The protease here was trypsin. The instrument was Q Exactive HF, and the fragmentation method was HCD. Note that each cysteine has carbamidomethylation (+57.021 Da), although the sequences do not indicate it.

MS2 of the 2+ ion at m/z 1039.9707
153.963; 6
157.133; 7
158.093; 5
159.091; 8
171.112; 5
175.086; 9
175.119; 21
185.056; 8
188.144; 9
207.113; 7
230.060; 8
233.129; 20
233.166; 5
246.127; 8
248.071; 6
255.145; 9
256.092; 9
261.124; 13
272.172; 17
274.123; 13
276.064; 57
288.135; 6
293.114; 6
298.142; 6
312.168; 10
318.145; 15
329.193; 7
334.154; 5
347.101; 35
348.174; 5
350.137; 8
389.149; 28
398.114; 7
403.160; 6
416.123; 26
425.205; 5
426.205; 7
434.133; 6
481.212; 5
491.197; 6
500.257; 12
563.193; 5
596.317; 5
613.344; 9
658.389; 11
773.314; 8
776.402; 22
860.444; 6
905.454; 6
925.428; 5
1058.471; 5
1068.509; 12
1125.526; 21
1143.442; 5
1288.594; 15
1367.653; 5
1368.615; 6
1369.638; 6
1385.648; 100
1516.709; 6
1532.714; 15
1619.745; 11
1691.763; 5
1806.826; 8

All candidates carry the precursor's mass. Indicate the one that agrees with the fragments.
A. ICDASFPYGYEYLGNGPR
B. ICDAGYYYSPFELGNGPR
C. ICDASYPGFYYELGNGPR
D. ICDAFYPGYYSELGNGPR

A

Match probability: 0.99
Ion assignments: 158.093 (y1-NH3+), 171.112 (int LG), 175.119 (y1+), 233.129 (int PY-CO), 246.127 (a2+), 248.071 (int CD-CO), 255.145 (y2-NH3+), 261.124 (int PY), 272.172 (y2+), 274.123 (b2+), 276.064 (int CD), 293.114 (int YE), 312.168 (y3-NH3+), 318.145 (int PYG), 329.193 (y3+), 347.101 (int CDA), 350.137 (int GYE), 389.149 (b3+), 426.205 (y4-NH3+), 434.133 (int CDAS), 500.257 (y5+), 596.317 (y6-NH3+), 613.344 (y6+), 773.314 (int PYGYEY), 776.402 (y7+), 905.454 (y8+), 1068.509 (y9+), 1125.526 (y10+), 1288.594 (y11+), 1368.615 (y12-NH3+), 1385.648 (y12+), 1532.714 (y13+), 1619.745 (y14+)